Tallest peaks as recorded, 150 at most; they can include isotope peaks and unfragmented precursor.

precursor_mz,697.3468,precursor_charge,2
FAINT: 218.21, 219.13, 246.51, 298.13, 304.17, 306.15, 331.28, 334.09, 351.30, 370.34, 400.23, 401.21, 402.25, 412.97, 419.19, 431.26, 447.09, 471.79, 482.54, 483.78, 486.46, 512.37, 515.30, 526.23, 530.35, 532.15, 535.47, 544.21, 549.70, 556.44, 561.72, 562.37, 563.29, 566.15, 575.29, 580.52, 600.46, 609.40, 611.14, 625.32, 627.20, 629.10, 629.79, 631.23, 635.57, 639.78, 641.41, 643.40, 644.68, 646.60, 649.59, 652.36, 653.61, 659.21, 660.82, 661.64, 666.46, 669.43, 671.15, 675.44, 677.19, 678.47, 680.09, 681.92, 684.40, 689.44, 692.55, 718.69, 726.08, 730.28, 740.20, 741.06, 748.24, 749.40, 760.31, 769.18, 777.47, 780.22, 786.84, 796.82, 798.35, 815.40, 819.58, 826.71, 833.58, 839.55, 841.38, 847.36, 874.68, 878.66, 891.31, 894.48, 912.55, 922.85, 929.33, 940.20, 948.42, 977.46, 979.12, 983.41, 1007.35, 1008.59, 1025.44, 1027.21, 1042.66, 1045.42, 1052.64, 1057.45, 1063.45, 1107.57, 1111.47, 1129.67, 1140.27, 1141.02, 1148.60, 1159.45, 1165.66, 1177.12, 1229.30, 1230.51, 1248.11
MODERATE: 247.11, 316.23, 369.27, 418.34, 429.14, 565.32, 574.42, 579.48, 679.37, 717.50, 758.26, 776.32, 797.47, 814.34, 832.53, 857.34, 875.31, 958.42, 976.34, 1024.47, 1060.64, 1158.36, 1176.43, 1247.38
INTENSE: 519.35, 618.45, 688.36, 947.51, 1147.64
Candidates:
1) DMSLDDVVTSIAK (prob. 0.99)
Modified residues: none; Precursor error: -1.1 ppm; Matched intensity: 68%; Protein's organism: Bacteroides thetaiotaomicron
Peak annotations: 947.51 = y9, 1147.64 = y11, 688.36 = p-18(2+), 618.45 = y6, 519.35 = y5, 418.34 = y4, 1060.64 = y10, 832.53 = y8, 976.34 = b9, 875.31 = b8, 776.32 = b7, 429.14 = b4-18, 316.23 = b3-18, 565.32 = y11-18(2+), 574.42 = y11(2+), 958.42 = b9-18, 758.26 = b7-18, 717.50 = y7, 247.11 = b2, 857.34 = b8-18, 1176.43 = b11, 562.37 = b5, 334.09 = b3, 219.13 = a2, 331.28 = y3, 447.09 = b4, 1063.45 = b10, 1045.42 = b10-18, 677.19 = b6, 218.21 = y2, 544.21 = b5-18, 1129.67 = y11-18, 659.21 = b6-18, 401.21 = y4-17, 1042.66 = y10-18, 400.23 = y4-18, 419.19 = y4 iso1, 777.47 = b7 iso1, 833.58 = y8 iso1, 977.46 = b9 iso1, 718.69 = y7 iso1, 402.25 = y4-17 iso1, 563.29 = b5 iso1

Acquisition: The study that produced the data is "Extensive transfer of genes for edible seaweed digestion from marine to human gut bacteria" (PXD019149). The sample was obtained from Bacteroides thetaiotaomicron. Sample conditions: strain: 3731. Protease used: trypsin. The peptides were measured on LTQ Orbitrap Classic. Expect fragment mass errors of up to 0.5 m/z.